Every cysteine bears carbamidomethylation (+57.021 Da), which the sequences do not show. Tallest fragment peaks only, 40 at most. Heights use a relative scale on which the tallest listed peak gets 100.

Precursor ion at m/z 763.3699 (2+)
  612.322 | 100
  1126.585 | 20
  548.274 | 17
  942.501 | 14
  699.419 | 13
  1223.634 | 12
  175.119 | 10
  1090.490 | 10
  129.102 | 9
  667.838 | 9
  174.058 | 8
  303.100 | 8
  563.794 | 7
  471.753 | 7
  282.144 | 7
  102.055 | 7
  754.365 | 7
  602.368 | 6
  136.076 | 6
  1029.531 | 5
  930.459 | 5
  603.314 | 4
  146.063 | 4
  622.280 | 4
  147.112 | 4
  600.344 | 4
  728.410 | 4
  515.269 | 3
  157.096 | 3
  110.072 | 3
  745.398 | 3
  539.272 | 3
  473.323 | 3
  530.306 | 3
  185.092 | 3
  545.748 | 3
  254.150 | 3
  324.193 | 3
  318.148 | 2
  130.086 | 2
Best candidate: [Acetyl]-MEPPSPQDEGLRK (confidence 99%)
Mods: acetylation on the N-terminus; Error: +0.7 ppm; Share of listed intensity explained: 72%; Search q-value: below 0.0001; Species: Mus musculus; Observed mass: 1524.725 Da
Annotated peaks:
  612.322 | 100 (y11^2)
  1126.585 | 20 (y10)
  548.274 | 17 (none)
  942.501 | 14 (y8)
  699.419 | 13 (none)
  1223.634 | 12 (y11)
  175.119 | 10 (none)
  1090.490 | 10 (none)
  129.102 | 9 (y1-H2O)
  667.838 | 9 (y12-H2O^2)
  174.058 | 8 (b1)
  303.100 | 8 (b2)
  563.794 | 7 (y10^2)
  471.753 | 7 (y8^2)
  282.144 | 7 (PPS internal)
  102.055 | 7 (Imm-E)
  754.365 | 7 (precursor-H2O^2)
  602.368 | 6 (none)
  136.076 | 6 (none)
  1029.531 | 5 (y9)
  930.459 | 5 (none)
  603.314 | 4 (y11-H2O^2)
  146.063 | 4 (a1)
  622.280 | 4 (PPSPQD internal)
  147.112 | 4 (y1)
  600.344 | 4 (none)
  728.410 | 4 (none)
  515.269 | 3 (y9^2)
  157.096 | 3 (PS-CO internal)
  110.072 | 3 (none)
  745.398 | 3 (none)
  539.272 | 3 (none)
  473.323 | 3 (y4)
  530.306 | 3 (none)
  185.092 | 3 (PS internal)
  545.748 | 3 (none)
  254.150 | 3 (none)
  324.193 | 3 (none)
  318.148 | 2 (none)
  130.086 | 2 (y1-NH3)

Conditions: The sample material stems from Mus musculus. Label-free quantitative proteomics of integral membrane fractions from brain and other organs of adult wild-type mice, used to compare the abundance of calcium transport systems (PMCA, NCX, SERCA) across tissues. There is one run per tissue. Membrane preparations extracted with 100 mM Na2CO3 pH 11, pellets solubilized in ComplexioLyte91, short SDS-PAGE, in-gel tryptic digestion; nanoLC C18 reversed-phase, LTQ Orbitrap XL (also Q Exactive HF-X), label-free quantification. Experimental condition: genotype: wild type; material: skeletal muscle; extract: integral membrane fraction (carbonate-extracted); time: adult. Proteins were digested with trypsin.